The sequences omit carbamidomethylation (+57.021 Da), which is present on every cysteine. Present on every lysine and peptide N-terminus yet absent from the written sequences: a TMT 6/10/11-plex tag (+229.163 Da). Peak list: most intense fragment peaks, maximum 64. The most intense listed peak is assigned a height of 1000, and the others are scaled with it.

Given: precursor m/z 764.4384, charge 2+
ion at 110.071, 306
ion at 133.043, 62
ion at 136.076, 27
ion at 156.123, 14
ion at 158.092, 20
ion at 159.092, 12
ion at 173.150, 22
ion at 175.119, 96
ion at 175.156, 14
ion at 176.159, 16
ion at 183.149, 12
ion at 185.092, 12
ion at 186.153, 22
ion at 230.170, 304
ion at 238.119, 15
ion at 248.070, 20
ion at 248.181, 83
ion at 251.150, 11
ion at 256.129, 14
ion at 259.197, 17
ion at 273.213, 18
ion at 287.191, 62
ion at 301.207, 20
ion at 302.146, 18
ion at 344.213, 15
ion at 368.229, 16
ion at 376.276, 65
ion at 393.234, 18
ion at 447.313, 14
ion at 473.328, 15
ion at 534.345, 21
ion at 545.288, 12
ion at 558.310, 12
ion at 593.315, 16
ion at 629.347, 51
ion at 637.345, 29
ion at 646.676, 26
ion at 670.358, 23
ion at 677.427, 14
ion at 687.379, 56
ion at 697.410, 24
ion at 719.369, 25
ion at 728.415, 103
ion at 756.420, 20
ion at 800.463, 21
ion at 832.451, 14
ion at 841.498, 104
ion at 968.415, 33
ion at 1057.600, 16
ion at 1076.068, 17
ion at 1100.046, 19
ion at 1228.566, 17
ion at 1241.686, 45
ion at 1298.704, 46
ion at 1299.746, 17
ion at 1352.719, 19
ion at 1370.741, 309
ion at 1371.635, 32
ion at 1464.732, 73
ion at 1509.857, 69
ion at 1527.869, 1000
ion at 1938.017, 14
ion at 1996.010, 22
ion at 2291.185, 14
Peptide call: GPSSAVLPSALGSR - 99%
Chemical formula: C63[13C]4H115N18[15N]O21
Intensity explained: 53%
Bond coverage: 7 of 13
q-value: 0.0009
Organism: Homo sapiens
Neutral mass: 1526.862 Da
Ions assigned:
- 158.092: y1-NH3
- 175.119: y1
- 230.170: cleaved tag
- 259.197: a1
- 287.191: b1
- 302.146: y3-NH3
- 558.310: b4
- 629.347: b5
- 670.358: y7-NH3
- 687.379: y7
- 728.415: b6
- 800.463: y8
- 841.498: b7
- 1057.600: y11
- 1241.686: y13
- 1527.869: prec

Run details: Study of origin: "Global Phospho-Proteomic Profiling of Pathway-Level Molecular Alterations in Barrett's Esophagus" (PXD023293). Organism: Homo sapiens. Sample conditions: material: esophageal biopsy; multiplexed: Barrett's esophagus, paired adjacent normal and non-Barrett's control biopsies. Digested with trypsin. Acquisition instrument: Q Exactive HF-X. Where isotope peaks gave a fragment's charge, it was converted to its singly charged m/z.